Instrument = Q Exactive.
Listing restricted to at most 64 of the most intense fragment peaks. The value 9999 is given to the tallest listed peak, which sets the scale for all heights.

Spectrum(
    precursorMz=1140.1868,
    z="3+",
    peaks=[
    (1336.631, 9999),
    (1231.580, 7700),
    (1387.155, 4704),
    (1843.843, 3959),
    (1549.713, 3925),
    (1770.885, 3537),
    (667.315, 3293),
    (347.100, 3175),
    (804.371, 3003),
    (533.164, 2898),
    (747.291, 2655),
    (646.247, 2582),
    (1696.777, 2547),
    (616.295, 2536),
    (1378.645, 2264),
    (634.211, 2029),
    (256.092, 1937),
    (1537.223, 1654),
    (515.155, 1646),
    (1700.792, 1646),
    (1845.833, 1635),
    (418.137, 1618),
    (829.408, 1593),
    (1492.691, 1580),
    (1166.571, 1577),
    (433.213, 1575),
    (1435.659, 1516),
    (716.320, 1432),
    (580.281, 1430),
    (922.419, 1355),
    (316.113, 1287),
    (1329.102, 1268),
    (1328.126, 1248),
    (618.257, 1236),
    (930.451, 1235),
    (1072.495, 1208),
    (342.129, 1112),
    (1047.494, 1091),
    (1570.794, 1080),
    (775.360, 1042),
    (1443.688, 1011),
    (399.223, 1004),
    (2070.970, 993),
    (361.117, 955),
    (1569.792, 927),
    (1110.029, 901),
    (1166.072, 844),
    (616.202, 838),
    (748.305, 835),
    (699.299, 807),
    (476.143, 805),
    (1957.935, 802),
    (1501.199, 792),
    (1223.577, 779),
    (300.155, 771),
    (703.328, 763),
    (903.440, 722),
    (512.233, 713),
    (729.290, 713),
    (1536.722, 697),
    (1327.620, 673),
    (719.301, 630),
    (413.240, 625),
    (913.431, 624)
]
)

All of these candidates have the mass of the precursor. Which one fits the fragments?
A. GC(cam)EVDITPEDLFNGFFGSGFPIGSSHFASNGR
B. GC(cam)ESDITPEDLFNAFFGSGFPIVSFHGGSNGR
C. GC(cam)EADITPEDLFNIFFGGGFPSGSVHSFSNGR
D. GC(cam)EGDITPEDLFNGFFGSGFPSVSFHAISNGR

Answer: C
Matches among the b and y ions: 5 for A, 7 for B, 29 for C and 4 for D.

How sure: very high
Matched peaks:
  1336.631 y25^2
  1231.580 y12
  1387.155 y26^2
  1843.843 y18
  1549.713 y16
  667.315 y6
  347.100 b3
  804.371 y7
  533.164 b5
  747.291 b7
  646.247 b6
  1696.777 y17
  616.295 y12^2
  1378.645 y13
  1537.223 y29^2 iso1
  515.155 b5-18
  418.137 b4
  1492.691 y15
  1166.571 y22^2 iso1
  433.213 y4
  1435.659 y14
  716.320 int PEDLFN
  580.281 y5
  922.419 y18^2
  316.113 int EAD
  1328.126 y25-17^2
  618.257 a6
  342.129 int PED
  1047.494 y10
  775.360 y16^2
  1443.688 y27^2
  2070.970 y20
  361.117 int C(cam)EA
  1166.072 y22^2
  748.305 b7 iso1
  476.143 int C(cam)EAD
  1501.199 y28^2
  1223.577 y23^2
  300.155 int ADI
  903.440 y8
  729.290 b7-18
  1536.722 y29^2
  1327.620 y25-18^2
  719.301 a7
  913.431 y18-18^2